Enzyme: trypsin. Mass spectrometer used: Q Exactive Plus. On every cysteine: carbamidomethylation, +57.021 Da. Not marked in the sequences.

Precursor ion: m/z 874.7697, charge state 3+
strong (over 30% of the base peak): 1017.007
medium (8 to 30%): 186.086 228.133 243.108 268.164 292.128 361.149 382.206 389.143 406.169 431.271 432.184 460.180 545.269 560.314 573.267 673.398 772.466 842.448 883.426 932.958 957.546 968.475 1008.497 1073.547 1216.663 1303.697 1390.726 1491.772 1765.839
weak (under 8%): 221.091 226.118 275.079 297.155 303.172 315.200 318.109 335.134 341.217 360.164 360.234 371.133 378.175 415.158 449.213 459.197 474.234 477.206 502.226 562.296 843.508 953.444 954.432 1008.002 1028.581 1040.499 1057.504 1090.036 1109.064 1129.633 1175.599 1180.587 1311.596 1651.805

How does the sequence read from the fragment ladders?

The neutral mass is 2621.287 Da for the 3+ precursor at m/z 874.7697.

Start at 19.018 (water plus a proton) and follow the y series from the C-terminus:
y? 360.234: +341.216 = an unread stretch
y? 431.271: +71.037 = A
y? 560.314: +129.043 = E
y? 673.398: +113.084 = L/I
y? 772.466: +99.068 = V
y? 843.508: +71.042 = A
y? 957.546: +114.038 = N
y? 1028.581: +71.035 = A
y? 1129.633: +101.052 = T
y? 1216.663: +87.030 = S
y? 1303.697: +87.034 = S
y? 1390.726: +87.029 = S
y? 1491.772: +101.046 = T
y? 1651.805: +160.033 = C(+57.02)
y? 1765.839: +114.034 = N
Intact peptide (MH+) less the final y ion: 856.46 = an unread stretch

Series: b; read from: N-terminus; start: a proton (1.007):
b2 186.086: +185.079 = a gap, perhaps A + N, or G + Q
b3 243.108: +57.022 = G
b4 406.169: +163.061 = Y
b5 477.206: +71.037 = A

Joining the ladders at b 477.206 and y 1765.839: 380.26 = an unread stretch

Partial sequence: (185.079 Da)GYA(380.26 Da)NCTSSSTANAVLEA(341.216 Da). I and L are not distinguished.

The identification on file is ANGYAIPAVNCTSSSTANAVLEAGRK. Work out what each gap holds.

AN weighs 185.080, for the gap of 185.079.
IPAV weighs 380.242, for the gap of 380.26.
GRK weighs 341.218, for the gap of 341.216.
The whole peptide comes to 2621.287 Da, against 2621.287 measured.

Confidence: 99%
Explained peaks:
- y3+, 360.234
- y4+, 431.271
- y5+, 560.314
- y6+, 673.398
- y7+, 772.466
- y8+, 843.508
- y9+, 957.546
- y10+, 1028.581
- y11+, 1129.633
- y12+, 1216.663
- y13+, 1303.697
- y14+, 1390.726
- y15+, 1491.772
- y16+, 1651.805
- y17+, 1765.839
- y17++, 883.426
- y18++, 932.958
- y19++, 968.475
- y20++, 1017.007
- y21++, 1073.547
- y22++, 1109.064
- b2+, 186.086
- b3+, 243.108
- b4+, 406.169
- b5+, 477.206
- y20-H2O++, 1008.002
- y20-NH3++, 1008.497
- b4-NH3+, 389.143
- b5-H2O+, 459.197
- b5-NH3+, 460.180
- b6-NH3+, 573.267
- a4+, 378.175
- a5+, 449.213
- int GY, 221.091
- int PAV, 268.164
- int NC, 275.079
- int GYA, 292.128
- int NGY, 335.134
- int PAVN, 382.206